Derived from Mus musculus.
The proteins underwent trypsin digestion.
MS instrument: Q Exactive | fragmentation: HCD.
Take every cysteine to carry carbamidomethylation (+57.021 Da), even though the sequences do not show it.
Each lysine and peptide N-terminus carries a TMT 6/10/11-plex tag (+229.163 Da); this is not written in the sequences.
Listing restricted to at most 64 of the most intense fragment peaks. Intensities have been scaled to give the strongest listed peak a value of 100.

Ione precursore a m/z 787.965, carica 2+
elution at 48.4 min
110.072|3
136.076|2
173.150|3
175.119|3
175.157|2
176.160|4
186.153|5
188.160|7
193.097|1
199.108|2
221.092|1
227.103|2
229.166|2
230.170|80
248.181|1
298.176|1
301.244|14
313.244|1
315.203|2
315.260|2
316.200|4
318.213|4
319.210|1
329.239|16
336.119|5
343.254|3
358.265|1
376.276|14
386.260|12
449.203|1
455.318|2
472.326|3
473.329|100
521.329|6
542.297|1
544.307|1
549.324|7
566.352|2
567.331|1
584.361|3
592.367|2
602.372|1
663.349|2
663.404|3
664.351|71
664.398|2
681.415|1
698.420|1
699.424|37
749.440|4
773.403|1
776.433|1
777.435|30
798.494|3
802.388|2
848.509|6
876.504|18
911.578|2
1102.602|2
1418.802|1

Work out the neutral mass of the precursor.
1573.915 Da. Working: subtract the proton mass 1.00728 from the m/z, then multiply by 2.

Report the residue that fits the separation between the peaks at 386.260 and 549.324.
For a gap of 163.064, the match is tyrosine (Y), with residue mass 163.063.

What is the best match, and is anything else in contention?
VGYDLVPEPK
Probability correct: 99%

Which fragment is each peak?
136.076 is immonium Y, 193.097 is internal-GY-28, 199.108 is internal-PE-28, 221.092 is internal-GY, 227.103 is internal-PE, 230.170 is cleaved tag, 301.244 is a1, 329.239 is b1, 336.119 is internal-GYD, 358.265 is a2, 376.276 is y1, 386.260 is b2, 449.203 is internal-GYDL, 455.318 is y2-18, 473.329 is y2, 521.329 is a3, 549.324 is b3, 584.361 is y3-18, 602.372 is y3, 664.351 is b4, 681.415 is y4-18, 699.424 is y4, 749.440 is a5, 777.435 is b5, 798.494 is y5, 848.509 is a6, 876.504 is b6, 911.578 is y6, 1102.602 is b8

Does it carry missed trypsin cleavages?
Count: 0.

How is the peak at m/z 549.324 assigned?
You are looking at b3 at m/z 549.324, which corresponds to the first 3 residues (VGY), charge 1+.

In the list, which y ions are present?
y1, y2, y3, y4, y5 and y6.